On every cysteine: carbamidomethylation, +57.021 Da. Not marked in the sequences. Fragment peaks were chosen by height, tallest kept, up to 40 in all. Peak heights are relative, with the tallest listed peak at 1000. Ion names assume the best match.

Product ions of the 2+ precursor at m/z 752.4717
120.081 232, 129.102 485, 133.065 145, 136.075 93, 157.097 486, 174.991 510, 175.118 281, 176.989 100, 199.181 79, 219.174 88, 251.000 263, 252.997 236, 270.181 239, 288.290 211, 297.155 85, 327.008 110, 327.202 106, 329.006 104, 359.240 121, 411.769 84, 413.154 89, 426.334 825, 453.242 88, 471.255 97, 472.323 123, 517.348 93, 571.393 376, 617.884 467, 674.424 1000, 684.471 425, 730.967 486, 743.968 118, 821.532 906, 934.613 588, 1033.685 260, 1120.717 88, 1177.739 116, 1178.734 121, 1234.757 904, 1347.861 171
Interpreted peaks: 175.118 y(1) +R, 359.240 y(3) +AL, 472.323 y(4) +L, 571.393 y(5) +V, 684.471 y(6) +L, 821.532 y(7) +H, 934.613 y(8) +L, 1033.685 y(9) +V, 517.348 y(9)++, 1120.717 y(10) +S, 1177.739 y(11) +G, 1234.757 y(12) +G, 617.884 y(12)++, 674.424 y(13)++ +L, 157.097 b(1) +[Carbamyl]-I, 270.181 b(2) +L, 327.202 b(3) +G, 471.255 b(5) +GS, 453.242 b(5)-H2O, 129.102 a(1), 1178.734 y(11) M+1
Possible peptides: {"[Carbamyl]-ILGGSVLHLVLALR": "99%"}
Elemental formula: C69H122N20O17
Calculated monoisotopic mass: 1502.9297 Da
Matched intensity: 65%
Bonds covered: 12 of 13
From protein: Ubiquitin-like protein NEDD8 (NEDD8, Q15843)
Position in protein: 61-74
Taxon: Homo sapiens
Neutral mass: 1502.929 Da

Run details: The sample was sourced from Homo sapiens. Experimental condition: run type: fraction series; strain: HEK293; material: cells; dose: 1 mg peptide; fraction: 06. Digestion was done with trypsin. Method used for fragmentation: HCD.